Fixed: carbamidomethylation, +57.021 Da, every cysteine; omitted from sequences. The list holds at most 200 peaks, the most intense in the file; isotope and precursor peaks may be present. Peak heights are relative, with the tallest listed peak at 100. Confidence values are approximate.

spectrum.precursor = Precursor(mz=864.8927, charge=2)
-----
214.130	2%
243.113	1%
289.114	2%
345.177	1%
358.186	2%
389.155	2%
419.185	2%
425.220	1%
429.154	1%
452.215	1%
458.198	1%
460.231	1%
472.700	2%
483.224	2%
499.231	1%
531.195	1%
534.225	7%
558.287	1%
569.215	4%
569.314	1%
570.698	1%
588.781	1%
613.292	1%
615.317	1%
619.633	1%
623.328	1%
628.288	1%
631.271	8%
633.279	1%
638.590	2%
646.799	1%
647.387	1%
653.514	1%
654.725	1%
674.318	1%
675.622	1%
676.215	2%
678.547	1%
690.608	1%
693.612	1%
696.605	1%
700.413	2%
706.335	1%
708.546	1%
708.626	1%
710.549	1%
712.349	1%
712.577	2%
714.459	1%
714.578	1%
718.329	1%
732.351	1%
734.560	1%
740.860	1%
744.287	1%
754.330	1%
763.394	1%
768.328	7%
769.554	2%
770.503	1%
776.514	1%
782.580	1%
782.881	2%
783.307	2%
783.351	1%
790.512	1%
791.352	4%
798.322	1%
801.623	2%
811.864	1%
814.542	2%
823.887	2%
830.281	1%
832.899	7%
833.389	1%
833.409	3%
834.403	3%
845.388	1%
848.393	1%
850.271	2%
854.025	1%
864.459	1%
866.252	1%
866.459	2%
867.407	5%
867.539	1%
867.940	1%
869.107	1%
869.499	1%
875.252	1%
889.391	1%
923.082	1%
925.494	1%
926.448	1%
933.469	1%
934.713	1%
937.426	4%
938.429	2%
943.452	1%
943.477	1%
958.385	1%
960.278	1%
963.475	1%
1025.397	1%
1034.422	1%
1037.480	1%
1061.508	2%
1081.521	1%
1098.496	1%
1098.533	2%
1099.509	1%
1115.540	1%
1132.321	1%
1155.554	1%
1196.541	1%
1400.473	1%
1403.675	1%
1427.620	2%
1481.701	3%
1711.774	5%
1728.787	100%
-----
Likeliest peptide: TM[Oxidation]LGDTGVAVHPDDER, probability 0.45 / another sequence or form, probability 0.55
Neutral mass: 1727.771 Da
Fragment annotation: 419.185 is y3; 534.225 is b5; 631.271 is y5; 646.799 is b13-H2O²⁺; 732.351 is y14-NH3²⁺; 740.860 is y14²⁺; 768.328 is y6; 791.352 is b8; 832.899 is parent-CH4SO²⁺; 867.407 is y7; 943.452 is b10-H2O; 1098.533 is b11; 1728.787 is parent

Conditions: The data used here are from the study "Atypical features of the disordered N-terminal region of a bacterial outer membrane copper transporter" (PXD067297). The sample was sourced from Caulobacter vibrioides NA1000. Cleaved with trypsin. Data were collected on timsTOF Pro.